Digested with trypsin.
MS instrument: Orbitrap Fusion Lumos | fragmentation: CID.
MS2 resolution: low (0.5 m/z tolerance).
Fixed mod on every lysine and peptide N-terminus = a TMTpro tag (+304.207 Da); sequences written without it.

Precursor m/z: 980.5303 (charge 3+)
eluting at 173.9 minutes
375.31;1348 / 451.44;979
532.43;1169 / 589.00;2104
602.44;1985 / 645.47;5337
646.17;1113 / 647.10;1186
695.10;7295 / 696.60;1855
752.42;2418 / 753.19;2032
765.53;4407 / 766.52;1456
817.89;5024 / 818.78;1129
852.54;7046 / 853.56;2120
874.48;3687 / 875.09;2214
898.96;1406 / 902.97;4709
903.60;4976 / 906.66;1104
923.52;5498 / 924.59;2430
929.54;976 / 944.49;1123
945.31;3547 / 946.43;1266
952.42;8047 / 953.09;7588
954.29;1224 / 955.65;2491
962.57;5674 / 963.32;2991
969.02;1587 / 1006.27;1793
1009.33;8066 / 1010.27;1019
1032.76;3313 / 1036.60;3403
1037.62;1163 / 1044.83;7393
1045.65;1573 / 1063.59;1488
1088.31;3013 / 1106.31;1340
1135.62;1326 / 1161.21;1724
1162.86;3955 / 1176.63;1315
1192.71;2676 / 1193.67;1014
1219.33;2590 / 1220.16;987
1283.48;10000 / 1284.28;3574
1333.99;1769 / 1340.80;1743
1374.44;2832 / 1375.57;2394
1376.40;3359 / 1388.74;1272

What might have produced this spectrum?
VDNMIADLLVDMLGVLASYNLTVR
ID confidence: confident

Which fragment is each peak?
375.31 [y3] | 602.44 [y5] | 765.53 [y6] | 852.54 [y7] | 923.52 [y8] | 1036.60 [y9] | 1135.62 [y10] | 1192.71 [y11] | 1063.59 [b7] | 532.43 [b7²⁺] | 1176.63 [b8] | 1388.74 [b10] | 817.89 [b12²⁺] | 874.48 [b13²⁺] | 902.97 [b14²⁺] | 952.42 [b15²⁺] | 1009.33 [b16²⁺] | 1044.83 [b17²⁺] | 1088.31 [b18²⁺] | 1283.48 [b21²⁺] | 1333.99 [b22²⁺] | 1374.44 [b23-H2O²⁺] | 766.52 [y6 iso1] | 853.56 [y7 iso1] | 924.59 [y8 iso1] | 1037.62 [y9 iso1] | 1193.67 [y11 iso1]